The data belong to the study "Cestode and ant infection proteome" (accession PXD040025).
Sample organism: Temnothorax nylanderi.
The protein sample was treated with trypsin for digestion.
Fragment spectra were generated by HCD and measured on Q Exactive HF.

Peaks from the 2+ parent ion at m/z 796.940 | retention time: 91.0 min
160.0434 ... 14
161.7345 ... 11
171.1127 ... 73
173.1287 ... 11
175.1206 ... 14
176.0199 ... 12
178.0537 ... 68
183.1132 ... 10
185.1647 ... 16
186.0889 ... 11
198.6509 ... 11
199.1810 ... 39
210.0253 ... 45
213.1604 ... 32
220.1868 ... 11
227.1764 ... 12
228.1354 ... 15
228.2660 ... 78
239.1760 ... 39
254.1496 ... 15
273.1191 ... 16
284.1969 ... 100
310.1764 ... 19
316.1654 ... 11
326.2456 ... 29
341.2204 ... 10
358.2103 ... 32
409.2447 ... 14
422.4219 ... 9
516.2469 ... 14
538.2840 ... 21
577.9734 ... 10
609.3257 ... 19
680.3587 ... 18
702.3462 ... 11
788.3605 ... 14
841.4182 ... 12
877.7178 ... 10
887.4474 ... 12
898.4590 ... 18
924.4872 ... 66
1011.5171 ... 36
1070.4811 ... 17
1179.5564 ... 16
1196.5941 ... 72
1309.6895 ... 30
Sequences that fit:
- VAIIGQSPFAAEVYK: 0.99
Modifications: none | Theoretical neutral mass: 1591.8610 Da | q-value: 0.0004 | Observed mass: 1591.865 Da | Order not fixed by the main ion series: V1-A2, G5-Q6, P8-F9, Y14-K15
Ion assignments: b2 171.1127, GQ internal 186.0889, II-CO internal 199.1810, II internal 227.1764, GQS internal 273.1191, b3 284.1969, y2 310.1764, PFA internal 316.1654, y3 409.2447, PFAAE internal 516.2469, y4 538.2840, y5 609.3257, y6 680.3587, y8 924.4872, y9 1011.5171, y11-NH3 1179.5564, y11 1196.5941, y12 1309.6895